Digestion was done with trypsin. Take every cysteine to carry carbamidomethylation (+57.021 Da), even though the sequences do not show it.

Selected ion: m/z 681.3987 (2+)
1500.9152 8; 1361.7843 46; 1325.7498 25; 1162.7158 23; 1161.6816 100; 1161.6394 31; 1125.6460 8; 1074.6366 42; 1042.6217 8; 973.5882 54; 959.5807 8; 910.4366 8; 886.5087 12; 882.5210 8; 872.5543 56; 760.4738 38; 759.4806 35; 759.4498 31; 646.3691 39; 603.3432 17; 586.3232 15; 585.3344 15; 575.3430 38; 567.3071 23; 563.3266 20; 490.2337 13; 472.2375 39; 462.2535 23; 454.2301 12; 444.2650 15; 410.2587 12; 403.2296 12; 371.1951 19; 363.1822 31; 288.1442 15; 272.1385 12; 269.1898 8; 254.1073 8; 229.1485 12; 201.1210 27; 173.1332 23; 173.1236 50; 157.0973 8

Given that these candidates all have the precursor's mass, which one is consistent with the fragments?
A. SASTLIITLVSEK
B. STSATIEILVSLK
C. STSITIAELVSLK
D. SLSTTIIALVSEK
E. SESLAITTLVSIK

D

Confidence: very high
Ions assigned: 1161.6816 is y(11); 872.5543 is y(8); 973.5882 is y(9); 1361.7843 is p; 1074.6366 is y(10); 472.2375 is b(5)-H2O; 646.3691 is y(6); 575.3430 is y(5); 363.1822 is y(3); 759.4498 is y(7); 201.1210 is b(2); 462.2535 is y(4); 371.1951 is b(4)-H2O; 603.3432 is b(6); 585.3344 is b(6)-H2O; 882.5210 is b(9)-H2O